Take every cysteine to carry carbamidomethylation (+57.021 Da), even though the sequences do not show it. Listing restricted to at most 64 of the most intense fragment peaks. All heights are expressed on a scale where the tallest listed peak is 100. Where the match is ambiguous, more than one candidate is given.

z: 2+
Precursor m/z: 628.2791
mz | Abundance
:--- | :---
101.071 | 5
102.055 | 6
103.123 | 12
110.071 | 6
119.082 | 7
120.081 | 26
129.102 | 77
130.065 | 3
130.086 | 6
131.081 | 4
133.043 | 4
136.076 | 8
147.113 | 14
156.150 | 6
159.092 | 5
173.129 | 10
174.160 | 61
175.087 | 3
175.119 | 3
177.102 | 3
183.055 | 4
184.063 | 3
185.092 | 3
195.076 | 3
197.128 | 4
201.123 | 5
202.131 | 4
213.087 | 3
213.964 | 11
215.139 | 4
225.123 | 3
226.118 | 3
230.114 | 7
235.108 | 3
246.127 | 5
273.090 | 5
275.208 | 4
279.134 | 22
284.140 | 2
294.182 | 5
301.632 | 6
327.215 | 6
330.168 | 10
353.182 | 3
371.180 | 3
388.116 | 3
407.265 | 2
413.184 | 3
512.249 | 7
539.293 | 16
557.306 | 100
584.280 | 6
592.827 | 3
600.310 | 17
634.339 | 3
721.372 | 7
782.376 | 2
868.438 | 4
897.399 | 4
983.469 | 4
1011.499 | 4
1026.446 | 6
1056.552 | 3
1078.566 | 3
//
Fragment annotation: {"147.113": "y1 +K", "294.182": "y2 +F", "407.265": "y3 +L", "782.376": "y6 +MDE", "897.399": "y7 +D", "1026.446": "y8 +E", "230.114": "b2 +TQ", "129.102": "y1-H2O", "130.086": "y1-NH3", "213.087": "b2-NH3", "101.071": "imm. Q", "102.055": "imm. E", "120.081": "imm. F"}
Likeliest peptide: TQEDMDELFK - fairly high
Mods: none | Chemical formula: C53H82N12O21S | Intensity explained: 28% | Bond coverage: 6 of 9 | Order not shown by the fragments: T1-Q2, M5-E7

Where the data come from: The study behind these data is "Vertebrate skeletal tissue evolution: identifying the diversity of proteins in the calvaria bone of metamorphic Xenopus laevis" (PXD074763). Biological source: Xenopus laevis. Stage NF60 calvaria cleaned with collagenase/trypsin and dried, chondroitinase-treated, then extracted sequentially with 4 M guanidine (E1) and 0.5 M EDTA (E2). SP3 cleanup and trypsin digestion, reversed-phase nanoLC on UltiMate 3000 with Q Exactive HF-X, HCD. Recorded for this sample: material: calvaria bone (frontoparietal); time: stage NF60 (metamorphic tadpole). Protein digestion was performed with trypsin. The data come from Q Exactive HF-X. Where isotope peaks gave a fragment's charge, it was converted to its singly charged m/z.